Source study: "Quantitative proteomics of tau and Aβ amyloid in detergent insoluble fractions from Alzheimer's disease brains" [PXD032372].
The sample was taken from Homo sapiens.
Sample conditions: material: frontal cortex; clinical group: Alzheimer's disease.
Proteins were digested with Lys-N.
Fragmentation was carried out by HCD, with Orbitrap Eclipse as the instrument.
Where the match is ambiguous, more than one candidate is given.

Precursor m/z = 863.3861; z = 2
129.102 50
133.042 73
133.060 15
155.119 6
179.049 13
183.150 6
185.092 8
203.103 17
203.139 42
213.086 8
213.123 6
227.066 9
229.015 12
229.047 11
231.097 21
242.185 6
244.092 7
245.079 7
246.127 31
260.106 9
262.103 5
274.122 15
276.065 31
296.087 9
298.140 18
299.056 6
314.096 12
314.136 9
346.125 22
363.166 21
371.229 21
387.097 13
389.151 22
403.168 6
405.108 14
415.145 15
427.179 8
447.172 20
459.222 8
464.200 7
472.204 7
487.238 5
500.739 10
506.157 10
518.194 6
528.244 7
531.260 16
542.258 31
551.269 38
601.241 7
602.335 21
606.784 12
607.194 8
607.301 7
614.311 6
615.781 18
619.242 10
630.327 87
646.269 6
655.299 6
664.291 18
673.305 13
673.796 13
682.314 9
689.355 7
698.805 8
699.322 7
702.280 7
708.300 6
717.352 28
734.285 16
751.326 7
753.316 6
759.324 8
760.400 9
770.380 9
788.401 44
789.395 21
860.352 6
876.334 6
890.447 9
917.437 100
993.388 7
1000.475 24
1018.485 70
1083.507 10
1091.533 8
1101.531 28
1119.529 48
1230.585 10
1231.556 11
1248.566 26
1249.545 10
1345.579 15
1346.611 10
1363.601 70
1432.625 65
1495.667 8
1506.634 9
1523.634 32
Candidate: KIEC(cam)VSAETTEDC(cam)IA
Assignment confidence: secure
Mods: carbamidomethylation on C4 and carbamidomethylation on C13 | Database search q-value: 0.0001 | From protein: Serotransferrin (TF, P02787) | Location: 384-398 | Protein's organism: Homo sapiens | Observed mass: 1724.758 Da
Assigned peaks: 203.139: y2, 363.166: y3, 242.185: b2, 371.229: b3, 531.260: b4, 630.327: b5, 717.352: b6, 788.401: b7, 917.437: b8, 459.222: b8²⁺, 1018.485: b9, 1119.529: b10, 1248.566: b11, 1363.601: b12, 682.314: b12²⁺, 1523.634: b13, 770.380: b7-H2O, 1000.475: b9-H2O, 500.739: b9-H2O²⁺, 1101.531: b10-H2O, 551.269: b10-H2O²⁺, 1230.585: b11-H2O, 1231.556: b11-NH3, 615.781: b11-H2O²⁺, 1345.579: b12-H2O, 673.305: b12-H2O²⁺, 673.796: b12-NH3²⁺, 753.316: b13-H2O²⁺, 602.335: a5, 760.400: a7, 1091.533: a10, 185.092: int. TT-H2O, 203.103: int. TT, 213.086: int. ET-H2O, 231.097: int. ET, 246.127: int. C(cam)I-CO, 260.106: int. C(cam)V, 274.122: int. C(cam)I, 276.065: int. DC(cam), 346.125: int. TED, 387.097: int. EDC(cam)-H2O, 389.151: int. EC(cam)V, 405.108: int. EDC(cam), 447.172: int. TTED, 506.157: int. TEDC(cam), 518.194: int. EDC(cam)I, 133.042: Imm-C(cam)